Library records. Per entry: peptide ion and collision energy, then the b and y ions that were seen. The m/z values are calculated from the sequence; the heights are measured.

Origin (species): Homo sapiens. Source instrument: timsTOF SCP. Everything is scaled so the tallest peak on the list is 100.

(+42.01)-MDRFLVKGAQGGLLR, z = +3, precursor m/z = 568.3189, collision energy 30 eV
	445.186 24 = b3+
	450.275 94 = y9++
	458.309 21 = y4+
	495.266 66 = b8++
	499.809 59 = y10++
	515.330 53 = y5+
	530.784 100 = b9++
	592.255 75 = b4+
	594.813 68 = b10++
	623.324 54 = b11++
	629.885 94 = y12++
	643.389 80 = y6+
	705.339 41 = b5+
	707.936 17 = y13++
	714.426 82 = y7+
	771.447 72 = y8+
	804.407 75 = b6+
	899.542 46 = y9+
	998.611 9 = y10+

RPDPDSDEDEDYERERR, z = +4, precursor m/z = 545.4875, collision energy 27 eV
	254.161 45 = b2+
	369.188 100 = b3+
	392.167 70 = b7++
	454.738 70 = y6++
	466.241 64 = b4+
	512.252 46 = y7++
	576.773 44 = y8++
	581.268 77 = b5+
	634.287 63 = y9++
	668.300 83 = b6+
	698.808 92 = y10++
	756.321 47 = y11++
	783.327 96 = b7+
	799.838 82 = y12++
	857.351 58 = y13++

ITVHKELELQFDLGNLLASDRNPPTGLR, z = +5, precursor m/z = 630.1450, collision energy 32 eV
	543.325 82 = y5+
	556.794 62 = y10++
	592.313 90 = y11++
	640.378 44 = y6+
	648.855 69 = y12++
	669.874 100 = b11++
	727.388 53 = b12++
	762.418 55 = y14++
	950.531 80 = b8+
	1163.611 53 = y21++

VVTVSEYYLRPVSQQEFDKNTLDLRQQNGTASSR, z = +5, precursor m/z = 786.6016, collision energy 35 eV
	300.192 40 = b3+
	399.260 12 = b4+
	486.292 37 = b5+
	578.289 38 = y6+
	609.321 100 = y11++
	654.353 19 = b11++
	666.834 38 = y12++
	773.900 26 = y14++
	820.391 31 = y8+
	830.922 30 = y15++
	875.462 30 = b15++
	894.969 29 = y16++
	948.449 11 = y9+
	952.483 30 = y17++
	1013.518 54 = b17++
	1026.017 34 = y18++

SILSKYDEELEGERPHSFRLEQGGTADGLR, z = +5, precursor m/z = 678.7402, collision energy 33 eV
	314.207 58 = b3+
	345.224 100 = y3+
	401.239 42 = b4+
	460.251 32 = y4+
	529.334 41 = b5+
	531.289 34 = y5+
	632.336 40 = y6+
	689.358 39 = y7+
	692.398 58 = b6+
	710.371 83 = y13++
	746.379 41 = y8+
	753.887 76 = y14++
	807.425 36 = b7+
	825.404 75 = b14++
	870.942 69 = y16++
	874.438 75 = y9+
	936.467 33 = b8+
	942.460 19 = b16++
	1065.510 32 = b9+
	1272.666 9 = y12+

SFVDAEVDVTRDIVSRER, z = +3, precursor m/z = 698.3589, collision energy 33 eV
	235.108 43 = b2+
	304.162 32 = y2+
	334.176 49 = b3+
	380.227 100 = y6++
	437.741 61 = y7++
	449.203 15 = b4+
	515.791 36 = y8++
	566.315 59 = y9++
	615.849 55 = y10++
	646.363 24 = y5+
	649.283 45 = b6+
	667.815 61 = b12++
	673.363 29 = y11++
	722.897 26 = y12++
	759.447 20 = y6+
	787.418 29 = y13++
	822.937 42 = y14++
	880.450 72 = y15++
	929.984 45 = y16++

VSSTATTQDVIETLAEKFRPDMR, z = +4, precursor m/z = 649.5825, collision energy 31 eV
	306.159 100 = y2+
	375.187 24 = b4+
	411.208 26 = y6++
	446.225 18 = b5+
	475.255 20 = y7++
	518.239 23 = y4+
	539.777 31 = y8++
	575.295 21 = y9++
	631.837 31 = y10++
	682.361 25 = y11++
	746.882 34 = y12++
	776.378 39 = b8+
	803.424 23 = y13++
	852.959 27 = y14++
	891.405 14 = b9+
	910.472 18 = y15++
	1075.549 10 = y18++

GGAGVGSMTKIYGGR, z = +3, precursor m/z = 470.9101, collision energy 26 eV
	243.109 39 = b4+
	289.162 33 = y3+
	342.177 15 = b5+
	347.206 30 = y6++
	397.730 37 = y7++
	452.225 100 = y4+
	463.250 32 = y8++
	506.766 40 = y9++
	535.277 26 = y10++
	565.309 52 = y5+
	584.811 26 = y11++
	613.322 24 = y12++
	648.840 23 = y13++
	693.404 9 = y6+
	718.319 18 = b9+
	794.452 39 = y7+
	925.492 13 = y8+
	1069.546 25 = y10+

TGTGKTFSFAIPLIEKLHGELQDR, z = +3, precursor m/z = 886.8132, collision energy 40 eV
	290.146 43 = y2+
	317.146 46 = b4+
	445.241 42 = b5+
	464.232 46 = b9++
	484.251 21 = y8++
	531.289 44 = y4+
	546.288 39 = b6+
	548.299 100 = y9++
	556.293 49 = b11++
	661.361 49 = b13++
	669.362 65 = y11++
	693.357 40 = b7+
	717.353 81 = y6+
	774.431 90 = y13++
	780.389 8 = b8+
	830.973 71 = y14++
	854.411 54 = y7+
	866.491 44 = y15++
	927.457 43 = b9+
	967.496 60 = y8+
	1057.076 8 = y18++
	1095.591 19 = y9+
	1111.578 28 = b11+

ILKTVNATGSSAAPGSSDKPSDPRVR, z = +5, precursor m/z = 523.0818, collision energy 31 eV
	264.174 100 = y4++
	355.270 29 = b3+
	413.730 22 = y7++
	430.288 30 = y3+
	477.778 39 = y8++
	527.341 20 = y4+
	555.386 17 = b5+
	650.834 30 = y12++
	669.429 28 = b6+
	699.360 27 = y13++
	729.400 17 = y6+
	826.453 5 = y7+

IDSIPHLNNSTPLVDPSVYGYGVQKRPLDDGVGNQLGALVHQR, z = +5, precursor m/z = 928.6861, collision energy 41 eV
	303.178 23 = y2+
	316.150 65 = b3+
	429.234 48 = b4+
	440.236 77 = y3+
	447.269 73 = y8++
	502.762 86 = b9++
	511.299 82 = y9++
	526.287 41 = b5+
	539.305 68 = y4+
	546.278 100 = b10++
	596.801 41 = b11++
	596.831 81 = y11++
	645.328 36 = b12++
	652.389 66 = y5+
	663.346 68 = b6+
	674.876 33 = y13++
	701.870 41 = b13++
	723.426 48 = y6+
	732.389 54 = y14++
	751.404 8 = b14++
	776.430 91 = b7+
	780.448 95 = y7+
	808.918 70 = b15++
	846.445 23 = y16++
	857.444 35 = b16++
	890.473 29 = b8+
	893.532 7 = y8+
	894.971 52 = y17++
	900.960 35 = b17++
	1004.516 81 = b9+
	1021.590 9 = y9+
	1060.537 56 = b20++
	1091.548 52 = b10+
	1101.099 41 = y20++
	1135.633 81 = y10+
	1150.633 39 = y21++
	1192.596 90 = b11+
	1192.655 7 = y11+
	1348.744 54 = y13+
	1370.718 31 = y25++

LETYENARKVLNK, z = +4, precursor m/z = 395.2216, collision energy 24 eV
	261.156 70 = y2+
	344.182 32 = b3+
	374.240 88 = y3+
	471.796 100 = y8++
	489.238 40 = b8++
	536.317 57 = y9++
	617.849 58 = y10++
	942.584 56 = y8+
	1071.627 50 = y9+

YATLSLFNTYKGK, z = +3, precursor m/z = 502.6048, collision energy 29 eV
	332.229 91 = y3+
	336.155 53 = b3+
	495.293 22 = y4+
	529.287 100 = y9++
	536.271 65 = b5+
	596.340 92 = y5+
	710.383 40 = y6+
	857.452 67 = y7+
	1057.568 31 = y9+